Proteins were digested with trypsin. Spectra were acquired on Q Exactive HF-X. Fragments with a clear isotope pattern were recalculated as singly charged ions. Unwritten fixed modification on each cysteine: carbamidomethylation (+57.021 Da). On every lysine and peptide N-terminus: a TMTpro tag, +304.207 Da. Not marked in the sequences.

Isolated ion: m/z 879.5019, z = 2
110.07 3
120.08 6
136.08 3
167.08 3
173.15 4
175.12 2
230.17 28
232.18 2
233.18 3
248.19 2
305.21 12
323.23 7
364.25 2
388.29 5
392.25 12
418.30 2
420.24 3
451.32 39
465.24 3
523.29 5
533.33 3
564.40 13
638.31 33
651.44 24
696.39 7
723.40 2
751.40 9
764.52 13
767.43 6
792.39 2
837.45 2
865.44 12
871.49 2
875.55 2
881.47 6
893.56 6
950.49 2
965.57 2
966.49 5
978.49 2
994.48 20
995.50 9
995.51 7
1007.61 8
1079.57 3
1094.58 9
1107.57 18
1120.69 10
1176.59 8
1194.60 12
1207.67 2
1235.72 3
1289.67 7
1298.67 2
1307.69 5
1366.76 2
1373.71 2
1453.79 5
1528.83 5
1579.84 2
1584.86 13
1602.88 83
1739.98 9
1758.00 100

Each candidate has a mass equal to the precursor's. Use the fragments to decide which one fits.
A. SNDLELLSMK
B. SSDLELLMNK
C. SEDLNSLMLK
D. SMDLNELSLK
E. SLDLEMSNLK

D, that is, SMDLNELSLK.

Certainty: 99%
Peak identities: {"parent": 1758.00, "y1": 451.32, "b3": 638.31, "y3": 651.44, "b6": 994.48, "b7": 1107.57, "y2": 564.40, "y4": 764.52, "b8": 1194.60, "b1": 392.25, "intact tag": 305.21, "b5": 865.44, "y7": 1120.69, "b4": 751.40, "b8-H2O": 1176.59, "y6": 1007.61, "b9-H2O": 1289.67, "y5": 893.56, "b2": 523.29, "b9": 1307.69, "a6": 966.49, "a7": 1079.57, "y8": 1235.72, "y9": 1366.76, "y5-H2O": 875.55, "a4": 723.40, "a5": 837.45, "a1": 364.25}